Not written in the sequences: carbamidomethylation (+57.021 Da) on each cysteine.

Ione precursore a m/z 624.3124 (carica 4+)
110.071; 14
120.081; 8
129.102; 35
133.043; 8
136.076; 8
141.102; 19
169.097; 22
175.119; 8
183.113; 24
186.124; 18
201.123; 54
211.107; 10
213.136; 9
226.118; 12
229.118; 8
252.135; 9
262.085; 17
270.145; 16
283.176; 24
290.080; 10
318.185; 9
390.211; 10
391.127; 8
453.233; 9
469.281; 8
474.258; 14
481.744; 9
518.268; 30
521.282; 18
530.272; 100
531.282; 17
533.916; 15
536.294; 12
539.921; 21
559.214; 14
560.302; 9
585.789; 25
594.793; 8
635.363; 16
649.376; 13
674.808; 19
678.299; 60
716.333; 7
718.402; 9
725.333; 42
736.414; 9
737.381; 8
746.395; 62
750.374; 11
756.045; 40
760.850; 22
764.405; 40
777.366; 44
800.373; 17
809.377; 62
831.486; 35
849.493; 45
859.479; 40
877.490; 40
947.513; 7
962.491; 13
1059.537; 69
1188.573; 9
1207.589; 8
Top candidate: EVGPRPQIPATCEPGKVCGASAGR [99%]
Modified residues: only the fixed ones | Elemental formula: C103H172N34O34S2 | Error: -0.5 ppm | Cleavages seen: 15 of 23
Labelled peaks: 175.119: y_1, 390.211: y_4, 518.268: y_6, 678.299: y_7, 777.366: y_8, 453.233: y_9^2+, 962.491: y_10, 481.744: y_10^2+, 1059.537: y_11, 530.272: y_11^2+, 1188.573: y_12, 594.793: y_12^2+, 674.808: y_13^2+, 725.333: y_14^2+, 760.850: y_15^2+, 809.377: y_16^2+, 539.921: y_16^3+, 756.045: y_22^3+, 229.118: b_2, 764.405: b_7, 877.490: b_8, 585.789: y_12-18^2+, 716.333: y_14-18^2+, 800.373: y_16-18^2+, 211.107: b_2-18, 521.282: b_5-18, 746.395: b_7-18, 859.479: b_8-18, 201.123: a_2, 736.414: a_7, 849.493: a_8, 141.102: internal-PA-28, 169.097: internal-PA, 186.124: internal-GK, 226.118: internal-PQ, 252.135: internal-PAT-18, 262.085: internal-TC, 270.145: internal-PAT, 283.176: internal-PGK, 290.080: internal-CE, 391.127: internal-TCE, 559.214: internal-PATCE, 133.043: Imm-C(cam)

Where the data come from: Conditions of this sample: run type: standard. Which fragmentation method? HCD. Origin: chemical peptide synthesis.